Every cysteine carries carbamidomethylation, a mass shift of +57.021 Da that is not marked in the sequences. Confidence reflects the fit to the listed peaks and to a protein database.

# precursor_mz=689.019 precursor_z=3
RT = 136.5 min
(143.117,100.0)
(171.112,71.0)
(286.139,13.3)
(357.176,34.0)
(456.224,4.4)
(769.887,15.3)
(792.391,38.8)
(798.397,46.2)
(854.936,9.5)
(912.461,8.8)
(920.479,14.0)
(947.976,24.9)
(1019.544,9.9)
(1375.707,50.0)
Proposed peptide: AVADLGYPCVVKPVMSSSGK (90%)
Formula: C90H149N23O28S2
Theoretical neutral mass: 2064.0384 Da
Share of listed intensity explained: 100%
Bonds covered: 9 of 19
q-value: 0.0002
Source protein: Formate-dependent phosphoribosylglycinamide formyltransferase (purT, Q88MW1)
Position in protein: 144-163
Precursor neutral mass: 2064.035 Da
Residues the ladder does not order: A1-V2, P8-V10, P13-K20
Explained peaks:
* 792.39 = y8
* 920.48 = y9
* 1019.54 = y10
* 1375.71 = y13
* 769.89 = y14++
* 798.40 = y15++
* 854.94 = y16++
* 912.46 = y17++
* 947.98 = y18++
* 171.11 = b2
* 357.18 = b4
* 143.12 = a2
* 286.14 = int VAD
* 456.22 = int PCVV

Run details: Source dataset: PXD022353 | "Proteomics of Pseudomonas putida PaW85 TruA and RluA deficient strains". Derived from Pseudomonas putida KT2440. Conditions of this sample: strain: PaW85 (KT2440 isogenic); material: whole cells; genotype: truA deletion; medium: M9 glucose + casamino acids; time: mid-log phase. The proteins underwent trypsin digestion. Instrument used: LTQ Orbitrap XL.